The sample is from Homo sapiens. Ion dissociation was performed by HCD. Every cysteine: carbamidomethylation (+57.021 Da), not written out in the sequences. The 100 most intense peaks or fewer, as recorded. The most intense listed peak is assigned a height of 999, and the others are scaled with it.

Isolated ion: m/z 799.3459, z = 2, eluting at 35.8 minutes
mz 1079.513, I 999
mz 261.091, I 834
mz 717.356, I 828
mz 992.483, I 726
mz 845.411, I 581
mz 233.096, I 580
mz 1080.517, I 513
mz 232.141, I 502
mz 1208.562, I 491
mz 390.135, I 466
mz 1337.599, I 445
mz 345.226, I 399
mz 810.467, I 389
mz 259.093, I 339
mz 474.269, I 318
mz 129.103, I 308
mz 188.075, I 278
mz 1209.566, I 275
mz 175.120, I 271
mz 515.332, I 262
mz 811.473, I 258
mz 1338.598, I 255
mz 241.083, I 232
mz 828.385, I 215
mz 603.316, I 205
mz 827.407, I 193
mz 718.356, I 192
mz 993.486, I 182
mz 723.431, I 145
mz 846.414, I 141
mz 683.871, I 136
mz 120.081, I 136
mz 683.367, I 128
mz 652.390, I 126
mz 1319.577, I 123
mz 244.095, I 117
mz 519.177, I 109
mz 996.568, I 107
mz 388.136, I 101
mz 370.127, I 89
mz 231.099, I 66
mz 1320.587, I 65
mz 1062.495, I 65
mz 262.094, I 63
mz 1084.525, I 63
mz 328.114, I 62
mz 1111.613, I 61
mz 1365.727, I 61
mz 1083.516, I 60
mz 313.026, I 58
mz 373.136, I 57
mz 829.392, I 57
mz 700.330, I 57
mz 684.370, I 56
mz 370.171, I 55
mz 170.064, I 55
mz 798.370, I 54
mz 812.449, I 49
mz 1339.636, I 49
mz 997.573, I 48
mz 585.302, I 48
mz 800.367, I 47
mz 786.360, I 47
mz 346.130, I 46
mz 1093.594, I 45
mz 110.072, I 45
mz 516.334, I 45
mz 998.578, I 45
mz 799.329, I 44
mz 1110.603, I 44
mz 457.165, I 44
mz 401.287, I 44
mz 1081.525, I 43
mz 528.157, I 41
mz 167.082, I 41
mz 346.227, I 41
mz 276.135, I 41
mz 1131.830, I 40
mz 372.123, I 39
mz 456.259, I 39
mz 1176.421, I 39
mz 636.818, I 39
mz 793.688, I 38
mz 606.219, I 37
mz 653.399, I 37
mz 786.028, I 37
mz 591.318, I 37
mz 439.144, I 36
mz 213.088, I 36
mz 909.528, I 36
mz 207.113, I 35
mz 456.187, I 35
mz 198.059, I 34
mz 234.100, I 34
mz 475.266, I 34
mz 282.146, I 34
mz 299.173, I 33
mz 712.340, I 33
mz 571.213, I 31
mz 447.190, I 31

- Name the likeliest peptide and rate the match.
  MEEESFQNEEIGR - 99%

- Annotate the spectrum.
  y1 175.120 | y2 232.141 | y3 345.226 | y4 474.269 | y5 603.316 | y6 717.356 | y7 845.411 | y8 992.483 | y9 1079.513 | y10 1208.562 | y11 1337.599 | b2 261.091 | b3 390.135 | b4 519.177 | y4-H2O 456.259 | y5-H2O 585.302 | y6-NH3 700.330 | y7-H2O 827.407 | y7-NH3 828.385 | y9-NH3 1062.495 | b3-H2O 372.123 | a2 233.096 | internal-EE-CO 231.099 | internal-EE-H2O 241.083 | internal-NE 244.095 | internal-EE 259.093 | internal-FQ 276.135 | internal-EEE-H2O 370.127 | internal-NEE 373.136 | internal-EEE 388.136 | imm(F) 120.081 | a2 13C 234.100 | b2 13C 262.094 | y3 13C 346.227 | y6 13C 718.356 | y7-NH3 13C 829.392 | y7 13C 846.414 | y8 13C 993.486 | y9 13C 1080.517 | y9 13C2 1081.525 | y10 13C 1209.566 | y11 13C 1338.598